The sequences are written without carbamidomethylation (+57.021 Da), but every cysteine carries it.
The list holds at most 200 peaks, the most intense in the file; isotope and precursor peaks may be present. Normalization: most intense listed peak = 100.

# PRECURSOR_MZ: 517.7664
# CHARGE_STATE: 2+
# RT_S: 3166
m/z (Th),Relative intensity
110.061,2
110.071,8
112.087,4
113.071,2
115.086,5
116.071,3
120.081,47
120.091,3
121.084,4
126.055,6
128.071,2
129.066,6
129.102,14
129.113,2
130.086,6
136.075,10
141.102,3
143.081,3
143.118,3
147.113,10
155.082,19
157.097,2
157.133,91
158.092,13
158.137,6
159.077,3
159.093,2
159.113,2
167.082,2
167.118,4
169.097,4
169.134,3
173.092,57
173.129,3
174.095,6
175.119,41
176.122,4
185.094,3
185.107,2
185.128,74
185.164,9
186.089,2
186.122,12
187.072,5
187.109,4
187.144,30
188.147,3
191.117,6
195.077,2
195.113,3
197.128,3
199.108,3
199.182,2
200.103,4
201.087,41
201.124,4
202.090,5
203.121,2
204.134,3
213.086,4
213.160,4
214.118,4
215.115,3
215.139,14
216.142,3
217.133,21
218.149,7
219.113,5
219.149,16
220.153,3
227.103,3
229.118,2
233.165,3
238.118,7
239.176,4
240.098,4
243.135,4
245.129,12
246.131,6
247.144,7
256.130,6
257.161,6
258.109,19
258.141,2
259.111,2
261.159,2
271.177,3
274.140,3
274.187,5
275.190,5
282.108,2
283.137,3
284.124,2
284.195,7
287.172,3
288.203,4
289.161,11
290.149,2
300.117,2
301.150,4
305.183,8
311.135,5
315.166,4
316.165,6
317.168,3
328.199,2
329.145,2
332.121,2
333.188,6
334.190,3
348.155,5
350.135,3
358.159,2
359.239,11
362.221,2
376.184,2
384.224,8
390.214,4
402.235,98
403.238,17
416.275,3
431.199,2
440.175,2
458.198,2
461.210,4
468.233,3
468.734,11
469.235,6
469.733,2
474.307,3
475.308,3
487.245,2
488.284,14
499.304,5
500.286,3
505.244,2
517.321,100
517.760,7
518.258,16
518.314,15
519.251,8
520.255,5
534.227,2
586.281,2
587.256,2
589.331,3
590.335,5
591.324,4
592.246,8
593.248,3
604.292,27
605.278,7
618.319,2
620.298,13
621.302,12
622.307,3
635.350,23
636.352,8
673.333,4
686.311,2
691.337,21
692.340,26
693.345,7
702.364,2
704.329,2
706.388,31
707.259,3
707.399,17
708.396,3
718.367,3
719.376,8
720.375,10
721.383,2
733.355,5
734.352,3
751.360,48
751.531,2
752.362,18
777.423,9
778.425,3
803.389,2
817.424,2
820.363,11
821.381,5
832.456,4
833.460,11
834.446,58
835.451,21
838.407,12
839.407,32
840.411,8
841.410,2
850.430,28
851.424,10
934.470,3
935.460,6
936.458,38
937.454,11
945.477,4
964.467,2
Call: AEGAAFEALR
Certainty: 99%
PTMs: none; Theoretical neutral mass: 1033.5193 Da; Precursor mass error: -1.0 ppm; Intensity explained: 24%; Cleavages seen: 8 of 9; Protein: Arginine biosynthesis bifunctional protein ArgJ (argJ, Q1LIN7); Neutral mass: 1033.518 Da; Residues whose order the peaks leave open: A1-E2
Peaks accounted for: 112.087 Imm-R-NH3, 120.081 Imm-F, 121.084 Imm-F isotope, 129.113 Imm-R, 158.092 y1-NH3, 173.092 a2, 174.095 a2 isotope, 175.119 y1, 176.122 y1 isotope, 200.103 int(GAA), 201.087 b2, 202.090 b2 isotope, 240.098 b3-H2O, 258.109 b3, 259.111 b3 isotope, 271.177 y2-NH3, 288.203 y2, 290.149 int(AAF), 301.150 a4, 311.135 b4-H2O, 329.145 b4, 348.155 int(AFE), 359.239 y3, 488.284 y4, 618.319 y5-NH3, 635.350 y5, 636.352 y5 isotope, 706.388 y6, 777.423 y7, 778.425 y7 isotope, 817.424 y8-NH3, 834.446 y8, 835.451 y8 isotope, 945.477 y9-H2O
Probable second peptide in the scan: ALVFSDPSAK [z=2] - 147.113 y1, 185.128 b2, 218.149 y2, 284.195 b3, 305.183 y3, 402.235 y4, 604.292 y6, 751.360 y7, 850.430 y8

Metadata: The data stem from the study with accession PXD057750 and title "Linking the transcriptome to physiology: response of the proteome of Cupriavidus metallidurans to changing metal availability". Organism: Cupriavidus metallidurans CH34. Ultrasonication, ultracentrifugation into soluble and membrane fractions, SP3 digestion with trypsin/Lys-C, C18 cleanup; 180 min nanoLC gradient, Orbitrap Exploris 480 with FAIMS, label-free. Conditions of this sample: medium: Tris-buffered mineral salt medium with sodium gluconate. Protease: trypsin. Note that the data were acquired on Orbitrap Exploris 480 with HCD fragmentation.